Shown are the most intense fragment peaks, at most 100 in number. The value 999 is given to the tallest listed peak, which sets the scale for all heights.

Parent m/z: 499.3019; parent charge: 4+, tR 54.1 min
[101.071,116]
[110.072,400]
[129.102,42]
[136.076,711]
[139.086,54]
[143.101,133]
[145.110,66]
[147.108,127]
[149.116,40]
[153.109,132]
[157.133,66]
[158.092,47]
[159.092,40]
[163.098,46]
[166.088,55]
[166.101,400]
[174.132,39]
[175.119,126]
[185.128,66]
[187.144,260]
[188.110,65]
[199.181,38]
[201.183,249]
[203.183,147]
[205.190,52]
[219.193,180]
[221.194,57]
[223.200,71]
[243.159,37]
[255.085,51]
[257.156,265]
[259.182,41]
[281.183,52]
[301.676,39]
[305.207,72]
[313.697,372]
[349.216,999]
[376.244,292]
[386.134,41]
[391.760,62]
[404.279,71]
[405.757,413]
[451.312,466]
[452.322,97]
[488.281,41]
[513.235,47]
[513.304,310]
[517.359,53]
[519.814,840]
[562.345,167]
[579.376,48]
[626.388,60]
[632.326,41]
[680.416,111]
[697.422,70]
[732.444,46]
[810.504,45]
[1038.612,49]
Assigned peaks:
451.312	y1 +K(itraq8)
579.376	y2 +Q
680.416	y3 +T
376.244	b1 +(itraq8)-A
513.304	b2 +H
257.156	b2++
626.388	b3 +L
313.697	b3++
697.422	b4 +A
349.216	b4++
810.504	b5 +L
405.757	b5++
1038.612	b7 +ID
519.814	b7++
562.345	y2-NH3
732.444	y10-H2O++
157.133	internal-LA-CO
185.128	internal-LA
101.071	imm Q
110.072	imm H
136.076	imm Y
305.207	whole tag
Call: (itraq8)-AHLALIDYLTQK(itraq8)
Match confidence: 99%
Other candidates: nothing close
Mods: an iTRAQ 8-plex tag on the N-terminus and an iTRAQ 8-plex tag on K12
Theoretical neutral mass: 1993.1822 Da
Precursor error: -1.8 ppm
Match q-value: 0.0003
Measured neutral mass: 1993.178 Da

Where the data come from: Protease used: trypsin. Measurements were performed with Q Exactive as the instrument.